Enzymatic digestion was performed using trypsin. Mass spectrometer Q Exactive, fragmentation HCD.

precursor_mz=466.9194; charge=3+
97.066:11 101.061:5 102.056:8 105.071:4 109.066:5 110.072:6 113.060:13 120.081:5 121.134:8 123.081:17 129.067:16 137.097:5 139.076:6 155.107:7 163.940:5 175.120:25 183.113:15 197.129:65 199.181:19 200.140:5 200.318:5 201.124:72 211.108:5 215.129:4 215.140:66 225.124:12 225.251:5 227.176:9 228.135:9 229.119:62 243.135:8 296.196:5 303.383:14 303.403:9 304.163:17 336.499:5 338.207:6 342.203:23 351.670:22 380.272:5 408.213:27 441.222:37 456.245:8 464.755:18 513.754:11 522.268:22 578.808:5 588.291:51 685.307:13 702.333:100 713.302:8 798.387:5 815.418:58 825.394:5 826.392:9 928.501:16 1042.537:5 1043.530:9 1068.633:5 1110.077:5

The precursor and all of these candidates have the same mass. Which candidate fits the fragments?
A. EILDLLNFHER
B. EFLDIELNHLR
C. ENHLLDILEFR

Select A (EILDLLNFHER). b and y ions with a match: 14 for A, 1 for B and 2 for C.

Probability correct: 99%
Annotation: 702.333: y5, 201.124: int LD-CO, 215.140: a2, 229.119: int LD, 815.418: y6, 588.291: y4, 441.222: y3, 408.213: y6++, 175.120: y1, 342.203: int ILD, 351.670: y5++, 522.268: y8++, 199.181: int IL-CO, 464.755: y7++, 304.163: y2, 928.501: y7, 685.307: y5-NH3, 225.124: b2-H2O, 513.754: y8-NH3++, 1043.530: y8, 228.135: int LN, 227.176: int IL, 102.056: a1, 456.245: y7-NH3++, 243.135: b2, 338.207: b3-H2O, 110.072: imm. H, 578.808: y9++, 120.081: imm. F, 200.140: int LN-CO, 798.387: y6-NH3